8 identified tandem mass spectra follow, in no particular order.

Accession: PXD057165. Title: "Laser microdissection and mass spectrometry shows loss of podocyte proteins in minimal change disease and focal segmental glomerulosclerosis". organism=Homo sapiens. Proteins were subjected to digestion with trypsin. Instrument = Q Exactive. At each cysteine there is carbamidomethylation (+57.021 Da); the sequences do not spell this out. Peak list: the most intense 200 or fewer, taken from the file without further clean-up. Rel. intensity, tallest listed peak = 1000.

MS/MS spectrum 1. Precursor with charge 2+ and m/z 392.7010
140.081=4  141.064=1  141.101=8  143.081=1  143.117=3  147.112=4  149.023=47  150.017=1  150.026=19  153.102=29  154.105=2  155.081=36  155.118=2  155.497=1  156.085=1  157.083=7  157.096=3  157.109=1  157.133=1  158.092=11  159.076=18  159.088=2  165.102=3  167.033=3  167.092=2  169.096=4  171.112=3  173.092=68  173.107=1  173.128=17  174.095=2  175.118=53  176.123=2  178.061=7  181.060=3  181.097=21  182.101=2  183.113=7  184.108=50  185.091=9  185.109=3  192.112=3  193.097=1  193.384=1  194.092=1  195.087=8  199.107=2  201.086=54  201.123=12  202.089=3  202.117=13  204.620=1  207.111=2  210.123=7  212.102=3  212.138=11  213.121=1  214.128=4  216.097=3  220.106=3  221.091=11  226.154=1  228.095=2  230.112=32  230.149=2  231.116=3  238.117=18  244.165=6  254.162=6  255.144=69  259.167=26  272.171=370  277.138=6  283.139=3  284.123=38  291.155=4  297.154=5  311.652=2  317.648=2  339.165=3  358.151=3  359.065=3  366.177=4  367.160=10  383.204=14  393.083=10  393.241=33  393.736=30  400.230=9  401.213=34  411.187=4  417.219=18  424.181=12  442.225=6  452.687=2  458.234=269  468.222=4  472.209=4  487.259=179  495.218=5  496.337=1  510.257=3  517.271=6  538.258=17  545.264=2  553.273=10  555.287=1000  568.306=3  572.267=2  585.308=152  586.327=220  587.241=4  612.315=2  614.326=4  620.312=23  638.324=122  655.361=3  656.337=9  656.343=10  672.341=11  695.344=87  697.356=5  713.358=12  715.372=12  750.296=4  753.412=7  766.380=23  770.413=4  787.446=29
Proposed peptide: AGTPGEPR, 99%
Assigned peaks: 175.118: y1, 272.171: y2, 401.213: y3, 458.234: y4, 555.287: y5, 656.337: y6, 713.358: y7, 230.112: b3, 157.109: y1-H2O, 158.092: y1-NH3, 254.162: y2-H2O, 255.144: y2-NH3, 383.204: y3-H2O, 538.258: y5-NH3, 638.324: y6-H2O, 695.344: y7-H2O, 212.102: b3-H2O, 366.177: b5-H2O, 495.218: b6-H2O, 202.117: a3, 141.064: internal GT-H2O, 155.081: internal PG, 159.076: internal GT, 171.112: internal TP-CO, 181.097: internal TP-H2O, 199.107: internal TP, 284.123: internal PGE, 156.085: internal PG iso1, 176.123: y1 iso1, 182.101: internal TP-H2O iso1, 231.116: b3 iso1

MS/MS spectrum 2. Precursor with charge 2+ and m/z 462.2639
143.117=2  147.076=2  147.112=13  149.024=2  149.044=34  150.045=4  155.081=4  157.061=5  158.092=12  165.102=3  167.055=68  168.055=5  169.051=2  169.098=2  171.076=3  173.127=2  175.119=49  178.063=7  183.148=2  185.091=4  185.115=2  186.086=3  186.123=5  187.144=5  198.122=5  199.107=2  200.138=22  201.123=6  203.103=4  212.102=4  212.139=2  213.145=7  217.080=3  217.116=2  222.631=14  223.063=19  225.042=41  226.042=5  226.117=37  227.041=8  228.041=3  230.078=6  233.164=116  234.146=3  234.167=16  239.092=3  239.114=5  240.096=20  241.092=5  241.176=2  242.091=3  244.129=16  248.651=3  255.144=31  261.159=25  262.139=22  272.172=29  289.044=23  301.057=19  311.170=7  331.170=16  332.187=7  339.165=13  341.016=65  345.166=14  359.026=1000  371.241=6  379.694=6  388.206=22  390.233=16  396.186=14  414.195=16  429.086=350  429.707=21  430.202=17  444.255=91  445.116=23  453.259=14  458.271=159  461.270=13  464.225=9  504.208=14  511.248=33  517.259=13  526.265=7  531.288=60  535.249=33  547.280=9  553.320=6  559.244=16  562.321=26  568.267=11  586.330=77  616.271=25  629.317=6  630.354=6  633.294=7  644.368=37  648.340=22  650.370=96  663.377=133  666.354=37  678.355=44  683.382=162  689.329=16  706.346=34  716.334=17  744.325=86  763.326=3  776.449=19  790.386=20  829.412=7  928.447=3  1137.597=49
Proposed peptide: FLTTAKDK, 90%
Assigned peaks: 147.112: y1, 262.139: y2, 390.233: y3, 562.321: y5, 332.187: y6^2, 776.449: y7, 261.159: b2, 244.129: y2-H2O, 644.368: b6-H2O, 233.164: a2, 453.259: p-H2O^2, 234.167: a2 iso1

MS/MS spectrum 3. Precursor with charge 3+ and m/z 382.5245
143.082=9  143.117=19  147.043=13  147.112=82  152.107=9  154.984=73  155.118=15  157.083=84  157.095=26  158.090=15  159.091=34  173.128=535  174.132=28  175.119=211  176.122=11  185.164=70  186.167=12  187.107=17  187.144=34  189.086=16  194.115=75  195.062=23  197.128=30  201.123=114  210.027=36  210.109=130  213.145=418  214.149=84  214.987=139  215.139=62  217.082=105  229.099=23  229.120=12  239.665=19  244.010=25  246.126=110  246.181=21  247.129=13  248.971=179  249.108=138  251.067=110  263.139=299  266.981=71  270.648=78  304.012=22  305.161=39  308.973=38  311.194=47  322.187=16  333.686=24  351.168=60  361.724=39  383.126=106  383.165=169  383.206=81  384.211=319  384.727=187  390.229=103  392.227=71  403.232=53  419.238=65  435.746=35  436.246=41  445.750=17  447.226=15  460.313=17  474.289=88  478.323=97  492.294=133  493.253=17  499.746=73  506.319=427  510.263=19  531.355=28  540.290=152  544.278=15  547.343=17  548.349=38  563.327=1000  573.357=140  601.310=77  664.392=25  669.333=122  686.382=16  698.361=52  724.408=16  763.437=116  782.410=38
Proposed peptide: FSELEHLDR, 90%
Assigned peaks: 175.119: y1, 403.232: y3, 540.290: y4, 270.648: y4^2, 669.333: y5, 782.410: y6, 499.746: y8^2, 158.090: y1-NH3, 447.226: y7-H2O^2, 176.122: y1 iso1

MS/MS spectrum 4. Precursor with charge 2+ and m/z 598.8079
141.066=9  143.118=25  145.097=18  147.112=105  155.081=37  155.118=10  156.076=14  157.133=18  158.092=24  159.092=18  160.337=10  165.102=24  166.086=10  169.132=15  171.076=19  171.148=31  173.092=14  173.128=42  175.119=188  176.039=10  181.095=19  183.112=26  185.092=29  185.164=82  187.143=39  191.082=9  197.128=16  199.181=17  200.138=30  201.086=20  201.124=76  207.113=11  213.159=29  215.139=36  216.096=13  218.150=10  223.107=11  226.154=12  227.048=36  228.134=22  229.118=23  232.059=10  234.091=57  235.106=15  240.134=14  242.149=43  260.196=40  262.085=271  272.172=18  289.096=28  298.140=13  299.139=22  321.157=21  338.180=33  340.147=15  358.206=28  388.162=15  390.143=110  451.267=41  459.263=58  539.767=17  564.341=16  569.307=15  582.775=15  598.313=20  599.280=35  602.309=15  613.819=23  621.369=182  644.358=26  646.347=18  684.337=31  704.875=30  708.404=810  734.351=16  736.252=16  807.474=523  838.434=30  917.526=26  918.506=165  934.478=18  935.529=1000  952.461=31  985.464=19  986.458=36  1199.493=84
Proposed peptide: TCQVSGLLYR, 99%
Assigned peaks: 175.119: y1, 338.180: y2, 451.267: y3, 564.341: y4, 621.369: y5, 708.404: y6, 807.474: y7, 935.529: y8, 262.085: b2, 390.143: b3, 158.092: y1-NH3, 321.157: y2-NH3, 917.526: y8-H2O, 918.506: y8-NH3, 459.263: y8-H2O^2, 539.767: y9-NH3^2, 234.091: a2, 200.138: internal QV-CO, 228.134: internal QV, 289.096: internal CQ, 388.162: internal CQV

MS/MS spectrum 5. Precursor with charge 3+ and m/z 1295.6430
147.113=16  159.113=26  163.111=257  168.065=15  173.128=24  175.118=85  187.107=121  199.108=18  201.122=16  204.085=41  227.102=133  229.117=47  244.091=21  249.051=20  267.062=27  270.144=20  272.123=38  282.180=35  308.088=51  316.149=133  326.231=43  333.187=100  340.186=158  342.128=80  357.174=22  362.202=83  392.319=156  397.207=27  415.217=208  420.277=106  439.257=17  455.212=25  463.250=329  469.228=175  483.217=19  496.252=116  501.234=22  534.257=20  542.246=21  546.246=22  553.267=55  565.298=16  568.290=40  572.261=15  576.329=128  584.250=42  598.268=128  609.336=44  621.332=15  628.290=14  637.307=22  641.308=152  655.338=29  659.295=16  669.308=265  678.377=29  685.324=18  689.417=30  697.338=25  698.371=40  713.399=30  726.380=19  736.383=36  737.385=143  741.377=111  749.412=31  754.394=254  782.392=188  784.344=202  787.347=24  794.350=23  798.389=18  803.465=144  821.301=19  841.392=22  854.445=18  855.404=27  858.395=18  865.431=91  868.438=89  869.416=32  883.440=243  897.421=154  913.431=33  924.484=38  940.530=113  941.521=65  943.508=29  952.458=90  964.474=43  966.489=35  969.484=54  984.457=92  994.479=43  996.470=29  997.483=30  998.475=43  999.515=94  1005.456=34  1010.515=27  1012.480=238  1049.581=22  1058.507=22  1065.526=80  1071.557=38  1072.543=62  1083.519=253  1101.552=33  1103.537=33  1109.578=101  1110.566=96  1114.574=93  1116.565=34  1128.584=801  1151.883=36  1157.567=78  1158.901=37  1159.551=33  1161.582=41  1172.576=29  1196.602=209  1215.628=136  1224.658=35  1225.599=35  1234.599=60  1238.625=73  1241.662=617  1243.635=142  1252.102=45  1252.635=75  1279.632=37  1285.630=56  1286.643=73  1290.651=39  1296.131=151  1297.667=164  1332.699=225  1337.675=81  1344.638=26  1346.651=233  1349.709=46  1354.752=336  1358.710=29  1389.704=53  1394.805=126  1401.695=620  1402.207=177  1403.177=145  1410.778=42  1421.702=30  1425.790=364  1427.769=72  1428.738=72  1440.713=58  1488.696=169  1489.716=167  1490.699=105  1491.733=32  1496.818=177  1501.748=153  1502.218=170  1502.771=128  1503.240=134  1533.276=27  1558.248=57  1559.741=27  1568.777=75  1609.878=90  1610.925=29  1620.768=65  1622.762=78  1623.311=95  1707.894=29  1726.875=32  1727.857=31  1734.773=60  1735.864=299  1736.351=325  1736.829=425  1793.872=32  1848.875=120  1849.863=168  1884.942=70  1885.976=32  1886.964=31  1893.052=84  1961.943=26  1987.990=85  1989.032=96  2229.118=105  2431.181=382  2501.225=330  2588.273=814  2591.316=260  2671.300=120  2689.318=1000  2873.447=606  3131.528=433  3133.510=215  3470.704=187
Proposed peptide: VSLDPELEEALTSASDTELCDLAAILGMHNLITNTK, 99%
Assigned peaks: 147.113: y1, 362.202: y3, 463.250: y4, 576.329: y5, 689.417: y6, 803.465: y7, 940.530: y8, 1071.557: y9, 1128.584: y10, 1241.662: y11, 621.332: y11^2, 1354.752: y12, 1425.790: y13, 713.399: y13^2, 1496.818: y14, 1609.878: y15, 1884.942: y17, 999.515: y18^2, 1114.574: y20^2, 2501.225: y23, 2588.273: y24, 2689.318: y25, 1401.695: y26^2, 2873.447: y27, 1501.748: y28^2, 3131.528: y29, 3470.704: y32, 1735.864: y32^2, 187.107: b2, 415.217: b4, 641.308: b6, 754.394: b7, 883.440: b8, 1012.480: b9, 1083.519: b10, 1196.602: b11, 1297.667: b12, 1110.566: y10-H2O, 1224.658: y11-NH3, 1707.894: y16-NH3, 854.445: y16-NH3^2, 1285.630: y24-H2O^2, 2671.300: y25-H2O, 1726.875: y32-H2O^2, 282.180: b3-H2O, 397.207: b4-H2O, 736.383: b7-H2O, 865.431: b8-H2O, 994.479: b9-H2O, 1065.526: b10-H2O, 1279.632: b12-H2O, 159.113: a2, 173.128: internal SL-CO, 199.108: internal PE-CO, 201.122: internal SL, 227.102: internal PE, 229.117: internal LD, 316.149: internal SLD, 340.186: internal PEL, 342.128: internal DPE, 455.212: internal LDPE, 469.228: internal PELE, 598.268: internal PELEE, 669.308: internal PELEEA, 1402.207: y26^2 iso1, 1736.351: y32^2 iso1

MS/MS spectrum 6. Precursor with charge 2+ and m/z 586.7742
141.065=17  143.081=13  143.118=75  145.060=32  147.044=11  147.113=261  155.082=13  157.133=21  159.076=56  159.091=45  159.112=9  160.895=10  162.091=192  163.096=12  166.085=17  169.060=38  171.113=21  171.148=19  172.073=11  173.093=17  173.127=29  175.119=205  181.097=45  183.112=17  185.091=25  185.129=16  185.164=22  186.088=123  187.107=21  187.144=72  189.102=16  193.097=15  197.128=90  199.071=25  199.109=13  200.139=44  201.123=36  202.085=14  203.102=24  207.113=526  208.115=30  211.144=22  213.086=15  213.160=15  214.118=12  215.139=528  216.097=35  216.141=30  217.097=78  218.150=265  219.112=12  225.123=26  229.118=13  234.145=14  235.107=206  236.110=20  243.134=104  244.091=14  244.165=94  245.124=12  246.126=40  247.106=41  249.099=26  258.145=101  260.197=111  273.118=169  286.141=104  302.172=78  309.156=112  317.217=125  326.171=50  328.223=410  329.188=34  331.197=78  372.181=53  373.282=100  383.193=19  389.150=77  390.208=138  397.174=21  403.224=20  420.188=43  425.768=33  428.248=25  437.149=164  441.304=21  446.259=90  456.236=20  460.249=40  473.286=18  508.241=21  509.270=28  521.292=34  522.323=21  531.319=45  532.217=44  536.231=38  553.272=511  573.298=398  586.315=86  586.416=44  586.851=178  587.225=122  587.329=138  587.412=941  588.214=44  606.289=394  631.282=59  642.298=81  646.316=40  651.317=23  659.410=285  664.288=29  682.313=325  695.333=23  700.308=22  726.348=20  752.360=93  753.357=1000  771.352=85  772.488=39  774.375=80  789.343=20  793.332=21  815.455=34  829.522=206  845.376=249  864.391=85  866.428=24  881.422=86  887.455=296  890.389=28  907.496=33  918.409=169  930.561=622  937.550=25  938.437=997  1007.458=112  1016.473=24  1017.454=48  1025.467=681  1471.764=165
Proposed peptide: FSGQFCEVAK, 99%
Assigned peaks: 147.113: y1, 218.150: y2, 317.217: y3, 446.259: y4, 606.289: y5, 753.357: y6, 881.422: y7, 938.437: y8, 1025.467: y9, 235.107: b2, 420.188: b4, 200.139: y2-H2O, 201.123: y2-NH3, 428.248: y4-H2O, 864.391: y7-NH3, 1007.458: y9-H2O, 217.097: b2-H2O, 207.113: a2, 273.118: internal SGQ, 389.150: internal CEV, 437.149: internal FCE, 208.115: a2 iso1, 236.110: b2 iso1

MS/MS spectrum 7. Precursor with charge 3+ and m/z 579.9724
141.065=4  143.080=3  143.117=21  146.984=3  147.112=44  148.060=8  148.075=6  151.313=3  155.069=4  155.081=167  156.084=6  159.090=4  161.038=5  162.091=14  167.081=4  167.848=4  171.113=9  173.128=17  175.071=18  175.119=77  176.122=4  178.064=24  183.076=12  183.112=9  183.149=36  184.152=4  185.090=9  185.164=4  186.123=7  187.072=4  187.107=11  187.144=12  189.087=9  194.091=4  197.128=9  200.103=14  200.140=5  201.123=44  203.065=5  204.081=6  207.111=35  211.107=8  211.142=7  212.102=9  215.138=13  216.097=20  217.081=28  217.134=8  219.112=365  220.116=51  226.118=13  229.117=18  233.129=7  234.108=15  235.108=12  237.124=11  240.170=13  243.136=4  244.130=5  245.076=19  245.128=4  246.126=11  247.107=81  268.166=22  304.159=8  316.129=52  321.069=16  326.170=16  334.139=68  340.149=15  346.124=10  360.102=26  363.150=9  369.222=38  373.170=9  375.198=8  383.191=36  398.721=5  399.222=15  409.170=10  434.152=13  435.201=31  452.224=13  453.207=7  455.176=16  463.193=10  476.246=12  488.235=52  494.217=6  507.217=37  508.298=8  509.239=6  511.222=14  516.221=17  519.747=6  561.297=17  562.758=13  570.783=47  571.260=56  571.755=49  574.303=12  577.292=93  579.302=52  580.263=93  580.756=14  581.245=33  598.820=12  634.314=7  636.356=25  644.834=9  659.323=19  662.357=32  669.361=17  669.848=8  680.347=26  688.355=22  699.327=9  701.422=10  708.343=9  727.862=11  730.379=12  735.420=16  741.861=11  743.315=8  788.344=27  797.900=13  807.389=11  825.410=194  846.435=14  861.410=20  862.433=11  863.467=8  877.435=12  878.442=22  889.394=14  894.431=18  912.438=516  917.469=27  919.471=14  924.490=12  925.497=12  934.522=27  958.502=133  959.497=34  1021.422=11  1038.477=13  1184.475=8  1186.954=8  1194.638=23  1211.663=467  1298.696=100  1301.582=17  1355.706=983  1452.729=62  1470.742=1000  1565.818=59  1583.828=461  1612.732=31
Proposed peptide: GPLDGSPYAQVQRPPR, 90%
Assigned peaks: 175.119: y1, 369.222: y3, 1211.663: y10, 1298.696: y11, 1355.706: y12, 1470.742: y13, 1583.828: y14, 155.081: b2, 268.166: b3, 383.191: b4, 508.298: y4-NH3, 636.356: y5-NH3, 735.420: y6-NH3, 934.522: y8-NH3, 1194.638: y10-NH3, 669.361: y12-H2O^2, 669.848: y12-NH3^2, 1452.729: y13-H2O, 1565.818: y14-H2O, 509.239: b6-H2O, 240.170: a3, 167.081: internal SP-H2O, 183.149: internal PL-CO, 185.090: internal SP, 200.103: internal AQ, 201.123: internal LD-CO, 207.111: internal YA-CO, 211.142: internal PL, 229.117: internal LD, 235.108: internal YA, 326.170: internal PLD, 373.170: internal LDGS, 156.084: b2 iso1, 176.122: y1 iso1, 184.152: internal PL-CO iso1

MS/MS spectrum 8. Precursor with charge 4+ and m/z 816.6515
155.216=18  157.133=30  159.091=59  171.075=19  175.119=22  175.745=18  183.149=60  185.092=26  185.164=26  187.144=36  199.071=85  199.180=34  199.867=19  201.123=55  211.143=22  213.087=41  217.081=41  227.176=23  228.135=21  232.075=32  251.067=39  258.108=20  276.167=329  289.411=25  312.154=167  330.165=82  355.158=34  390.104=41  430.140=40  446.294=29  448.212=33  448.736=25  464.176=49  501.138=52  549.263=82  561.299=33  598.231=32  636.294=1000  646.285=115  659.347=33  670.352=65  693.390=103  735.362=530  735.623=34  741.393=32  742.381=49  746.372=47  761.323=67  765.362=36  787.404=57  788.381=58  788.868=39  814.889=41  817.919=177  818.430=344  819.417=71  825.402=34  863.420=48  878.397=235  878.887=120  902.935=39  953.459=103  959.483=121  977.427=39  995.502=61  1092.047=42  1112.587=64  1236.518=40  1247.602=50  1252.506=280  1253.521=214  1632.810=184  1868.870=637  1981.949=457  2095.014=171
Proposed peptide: ESLLDGGNKVVISGFGDPLICDNQVSTGDTR, 90%
Assigned peaks: 175.119: y1, 276.167: y2, 448.212: y4, 549.263: y5, 636.294: y6, 735.362: y7, 863.420: y8, 1252.506: y11, 788.381: y14^2, 217.081: b2, 330.165: b3, 1112.587: b11, 787.404: b16^2, 199.071: b2-H2O, 312.154: b3-H2O, 995.502: b10-H2O, 183.149: internal PL-CO, 185.092: internal DP-CO, 199.180: internal LL-CO, 201.123: internal SL, 211.143: internal PL, 213.087: internal DP, 227.176: internal LL, 228.135: internal QV, 390.104: internal CDN